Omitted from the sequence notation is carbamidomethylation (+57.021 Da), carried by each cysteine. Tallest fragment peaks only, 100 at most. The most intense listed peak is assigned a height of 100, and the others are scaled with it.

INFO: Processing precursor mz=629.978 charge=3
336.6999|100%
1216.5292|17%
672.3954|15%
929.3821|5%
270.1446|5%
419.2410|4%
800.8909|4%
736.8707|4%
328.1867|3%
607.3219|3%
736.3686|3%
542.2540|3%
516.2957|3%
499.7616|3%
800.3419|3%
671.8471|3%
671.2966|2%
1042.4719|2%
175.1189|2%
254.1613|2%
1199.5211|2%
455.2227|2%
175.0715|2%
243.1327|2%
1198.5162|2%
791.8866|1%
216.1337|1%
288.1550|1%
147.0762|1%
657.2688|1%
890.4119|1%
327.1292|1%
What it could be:
1) SSIEEESKPNDPRPFR, 99%
Mods: none
Formula: C80H126N24O29
Theoretical neutral mass: 1886.9123 Da
Cleavages seen: 9 of 15
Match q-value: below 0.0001
Source protein: Neprilysin-2 (100115299, A0A7M7H5N6)
Neutral mass: 1886.912 Da
Ions assigned:
| m/z | ion |
|---|---|
| 175.1189 | y1 |
| 419.2410 | y3 |
| 672.3954 | y5 |
| 336.6999 | y5 2+ |
| 499.7616 | y8 2+ |
| 607.3219 | y10 2+ |
| 671.8471 | y11 2+ |
| 736.3686 | y12 2+ |
| 800.8909 | y13 2+ |
| 175.0715 | b2 |
| 288.1550 | b3 |
| 890.4119 | b8 |
| 1216.5292 | b11 |
| 328.1867 | y5-NH3 2+ |
| 791.8866 | y13-H2O 2+ |
| 270.1446 | b3-H2O |
| 657.2688 | b6-H2O |
| 542.2540 | b10-H2O 2+ |
| 1198.5162 | b11-H2O |
| 147.0762 | a2 |
| 216.1337 | internal SK |
| 243.1327 | internal IE |
| 254.1613 | internal PR |
| 327.1292 | internal PND |
| 455.2227 | internal KPND |
| 736.8707 | y12 2+ 13C |
| 1199.5211 | b11-H2O 13C |

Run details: The biological material was derived from Nasonia vitripennis. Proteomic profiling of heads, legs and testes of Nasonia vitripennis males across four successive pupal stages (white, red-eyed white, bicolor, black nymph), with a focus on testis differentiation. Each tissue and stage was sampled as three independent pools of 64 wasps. Proteolysis was carried out with trypsin. The instrument used was Q Exactive HF.